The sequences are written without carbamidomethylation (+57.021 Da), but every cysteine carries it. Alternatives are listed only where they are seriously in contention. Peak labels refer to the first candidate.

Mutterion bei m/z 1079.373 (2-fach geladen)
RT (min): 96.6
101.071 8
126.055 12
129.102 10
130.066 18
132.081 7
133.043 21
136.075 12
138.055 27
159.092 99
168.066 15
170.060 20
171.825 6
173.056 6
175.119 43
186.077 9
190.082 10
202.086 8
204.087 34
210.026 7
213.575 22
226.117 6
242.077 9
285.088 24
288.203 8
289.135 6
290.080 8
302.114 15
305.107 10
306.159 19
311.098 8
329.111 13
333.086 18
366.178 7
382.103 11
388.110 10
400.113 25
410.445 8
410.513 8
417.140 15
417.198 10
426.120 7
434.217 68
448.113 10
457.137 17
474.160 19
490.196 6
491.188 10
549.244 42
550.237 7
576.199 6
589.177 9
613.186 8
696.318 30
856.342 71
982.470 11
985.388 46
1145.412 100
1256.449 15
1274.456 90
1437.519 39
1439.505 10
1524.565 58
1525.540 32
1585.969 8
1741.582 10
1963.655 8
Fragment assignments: 1145.41 [y8] | 159.09 [Imm-W] | 1274.46 [y9] | 856.34 [y6] | 434.22 [y3] | 1524.57 [y11] | 985.39 [y7] | 175.12 [y1] | 549.24 [y4] | 1437.52 [y10] | 696.32 [y5] | 133.04 [Imm-C(cam)] | 474.16 [b4] | 306.16 [y2] | 333.09 [int(DGC)] | 417.14 [b3] | 1256.45 [y9-H2O] | 302.11 [b2] | 136.08 [Imm-Y] | 448.11 [int(DDGC)] | 101.07 [Imm-Q] | 290.08 [int(EC)] | 173.06 [int(DG)] | 289.14 [y2-NH3]
Best candidate: WDDGCSYECECFDQMR
Match confidence: 99%
Mods: only the fixed ones; Formula: C87H120N24O33S4; Monoisotopic mass: 2156.7332 Da; Share of listed intensity explained: 63%; Cleavages seen: 14 of 15; From protein: Uncharacterized protein (DPMN_171461, A0A9D4IFL1); Location: 3358-3373; Residues whose order the peaks leave open: W1-D2

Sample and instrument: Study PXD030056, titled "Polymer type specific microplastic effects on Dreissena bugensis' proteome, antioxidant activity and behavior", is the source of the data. Species sampled: Dreissena rostriformis bugensis. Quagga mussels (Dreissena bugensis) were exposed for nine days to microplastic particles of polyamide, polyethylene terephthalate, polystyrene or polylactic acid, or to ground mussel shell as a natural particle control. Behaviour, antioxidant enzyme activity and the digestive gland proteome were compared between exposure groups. Conditions of this sample: material: digestive gland. Protease: trypsin. MS/MS acquired on Q Exactive HF-X.